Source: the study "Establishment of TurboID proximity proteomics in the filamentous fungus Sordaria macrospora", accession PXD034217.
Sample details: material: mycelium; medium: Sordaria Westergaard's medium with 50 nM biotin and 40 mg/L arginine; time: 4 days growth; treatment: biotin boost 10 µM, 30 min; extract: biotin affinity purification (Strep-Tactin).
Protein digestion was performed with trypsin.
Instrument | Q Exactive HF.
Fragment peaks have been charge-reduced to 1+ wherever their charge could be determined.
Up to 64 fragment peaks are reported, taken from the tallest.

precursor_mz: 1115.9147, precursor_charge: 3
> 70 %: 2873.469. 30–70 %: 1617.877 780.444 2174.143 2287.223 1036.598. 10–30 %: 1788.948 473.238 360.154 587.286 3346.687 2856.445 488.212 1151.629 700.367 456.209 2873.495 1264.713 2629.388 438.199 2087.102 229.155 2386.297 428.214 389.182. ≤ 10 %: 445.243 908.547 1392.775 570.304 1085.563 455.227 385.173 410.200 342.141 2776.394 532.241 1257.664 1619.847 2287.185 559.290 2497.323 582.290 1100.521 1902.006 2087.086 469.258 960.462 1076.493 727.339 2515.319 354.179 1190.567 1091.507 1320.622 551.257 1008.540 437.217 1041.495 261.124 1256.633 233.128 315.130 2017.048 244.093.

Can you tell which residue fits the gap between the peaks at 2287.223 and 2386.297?
Observed difference: 99.074. Matching residue: valine (V). Residue mass: 99.068.

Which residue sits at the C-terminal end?
Arginine, R.

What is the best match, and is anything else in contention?
1. GTSNLPFDQVISANIGNPQQLDQKPITFFR - 0.99

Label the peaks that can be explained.
y(3) (469.258), y(4) (570.304), y(6) (780.444), y(7) (908.547), y(8) (1036.598), y(9) (1151.629), y(10) (1264.713), y(11) (1392.775), y(13) (1617.877), y(15) (1788.948), y(16) (1902.006), y(17)^2+ (1008.540), y(18) (2087.102), y(19) (2174.143), y(20) (2287.223), y(21) (2386.297), y(22)^2+ (1257.664), y(23) (2629.388), y(25) (2873.495), b(4) (360.154), b(5) (473.238), b(26) (2776.394), y(22)-17 (2497.323), y(25)-17 (2856.445), b(4)-18 (342.141), b(5)-18 (455.227), b(5)-17 (456.209), b(10)-18 (1041.495), a(5) (445.243), internal DQ (244.093), internal PQQ (354.179), internal PFDQ (488.212), internal PQQLD (582.290), internal PFDQV (587.286), internal PFDQVI (700.367)

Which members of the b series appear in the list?
b4, b5 and b26.